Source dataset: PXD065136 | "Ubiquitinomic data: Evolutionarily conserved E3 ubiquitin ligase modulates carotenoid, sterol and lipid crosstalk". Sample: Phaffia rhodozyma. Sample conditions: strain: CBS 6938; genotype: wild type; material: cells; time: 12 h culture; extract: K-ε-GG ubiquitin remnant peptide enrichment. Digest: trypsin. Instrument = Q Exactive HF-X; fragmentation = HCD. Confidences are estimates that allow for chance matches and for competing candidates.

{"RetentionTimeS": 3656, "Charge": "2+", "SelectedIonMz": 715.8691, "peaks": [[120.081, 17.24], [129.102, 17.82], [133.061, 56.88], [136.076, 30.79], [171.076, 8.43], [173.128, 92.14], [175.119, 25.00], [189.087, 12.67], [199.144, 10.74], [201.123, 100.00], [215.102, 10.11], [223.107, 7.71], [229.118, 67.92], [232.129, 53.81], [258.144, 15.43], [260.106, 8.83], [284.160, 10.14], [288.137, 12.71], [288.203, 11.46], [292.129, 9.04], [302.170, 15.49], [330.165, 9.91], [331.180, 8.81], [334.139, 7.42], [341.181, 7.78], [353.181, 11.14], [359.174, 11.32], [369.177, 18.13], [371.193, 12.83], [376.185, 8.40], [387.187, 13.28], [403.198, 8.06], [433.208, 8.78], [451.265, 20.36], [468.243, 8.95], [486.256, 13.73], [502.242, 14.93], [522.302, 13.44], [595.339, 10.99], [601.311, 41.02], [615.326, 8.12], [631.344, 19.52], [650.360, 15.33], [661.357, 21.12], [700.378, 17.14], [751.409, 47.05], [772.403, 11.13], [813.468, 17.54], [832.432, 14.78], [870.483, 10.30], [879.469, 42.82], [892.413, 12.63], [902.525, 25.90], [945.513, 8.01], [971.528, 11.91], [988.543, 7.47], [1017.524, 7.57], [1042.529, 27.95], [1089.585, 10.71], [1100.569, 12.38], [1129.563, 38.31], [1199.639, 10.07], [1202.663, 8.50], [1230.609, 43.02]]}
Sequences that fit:
- SITSYQTQAYLR | high, 99%
PTMs: none
Mass error: +2.4 ppm
Explained intensity: 45%
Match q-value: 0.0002
Taxon: Phaffia rhodozyma
Precursor neutral mass: 1429.724 Da
Peak labels: y1 +R = 175.119, y2 +L = 288.203, y3 +Y = 451.265, y4 +A = 522.302, y5 +Q = 650.360, y6 +T = 751.409, y7 +Q = 879.469, y8 +Y = 1042.529, y9 +S = 1129.563, y10 +T = 1230.609, b2 +SI = 201.123, b3 +T = 302.170, b3-18 = 284.160, b4-18 = 371.193, a2 = 173.128, internal TS-18 = 171.076, internal TS = 189.087, internal YQ = 292.129, immonium Y = 136.076